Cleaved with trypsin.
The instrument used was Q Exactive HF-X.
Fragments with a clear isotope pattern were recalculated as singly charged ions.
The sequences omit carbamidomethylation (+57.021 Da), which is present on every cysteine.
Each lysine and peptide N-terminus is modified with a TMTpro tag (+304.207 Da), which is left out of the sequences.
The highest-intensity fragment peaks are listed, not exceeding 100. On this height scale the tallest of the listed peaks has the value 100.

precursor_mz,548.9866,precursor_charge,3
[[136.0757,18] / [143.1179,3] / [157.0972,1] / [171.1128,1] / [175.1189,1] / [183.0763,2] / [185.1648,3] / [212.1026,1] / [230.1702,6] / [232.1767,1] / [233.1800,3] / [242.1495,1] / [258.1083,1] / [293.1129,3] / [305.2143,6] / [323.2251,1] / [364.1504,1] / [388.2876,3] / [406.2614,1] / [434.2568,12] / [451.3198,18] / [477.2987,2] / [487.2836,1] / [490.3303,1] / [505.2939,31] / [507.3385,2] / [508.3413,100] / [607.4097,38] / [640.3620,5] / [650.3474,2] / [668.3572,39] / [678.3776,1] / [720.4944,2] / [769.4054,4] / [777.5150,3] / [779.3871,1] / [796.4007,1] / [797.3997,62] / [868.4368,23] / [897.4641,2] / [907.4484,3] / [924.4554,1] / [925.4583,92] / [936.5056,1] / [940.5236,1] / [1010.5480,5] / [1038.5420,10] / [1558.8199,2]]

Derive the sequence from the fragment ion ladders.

Precursor m/z = 548.9866, charge = 3+, neutral mass = 1643.938 Da.

The y series goes from the C-terminus, and its starting value is water plus a proton (19.018):
y1 451.3198: +432.3020 = K(+304.21)
y2 508.3413: +57.0215 = G
y3 607.4097: +99.0684 = V
y4 720.4944: +113.0847 = L/I
y5 777.5150: +57.0206 = G
MH+ exceeds the last y ion by 867.43, corresponding to a gap of unknown composition

b ions, from the N-terminus, starting at a proton (1.007):
b1 434.2568: +433.2495 = E with the terminal +304.21
b2 505.2939: +71.0371 = A
b3 668.3572: +163.0633 = Y
b4 797.3997: +129.0425 = E
b5 868.4368: +71.0371 = A
b6 925.4583: +57.0215 = G
b7 1038.5420: +113.0837 = L/I
What is left from the last b ion to MH+ less water: 588.39 = a mass that would fit K(+304.21) + R

EAYEAGLVGK is the matched peptide, and its calculated mass is 1643.938 Da. Caveat: nothing in these steps tells L from I.

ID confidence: 99%
Peaks accounted for: 136.0757 (Y immonium), 143.1179 (internal GL-CO), 157.0972 (internal VG), 171.1128 (internal GL), 242.1495 (internal AGL), 258.1083 (internal EAG), 293.1129 (internal YE), 305.2143 (intact tag), 364.1504 (internal AYE), 406.2614 (a1), 434.2568 (b1), 451.3198 (y1), 477.2987 (a2), 487.2836 (b2-H2O), 490.3303 (y2-H2O), 505.2939 (b2), 508.3413 (y2), 607.4097 (y3), 640.3620 (a3), 650.3474 (b3-H2O), 668.3572 (b3), 720.4944 (y4), 769.4054 (a4), 777.5150 (y5), 779.3871 (b4-H2O), 797.3997 (b4), 868.4368 (b5), 897.4641 (a6), 907.4484 (b6-H2O), 925.4583 (b6), 1010.5480 (a7), 1038.5420 (b7)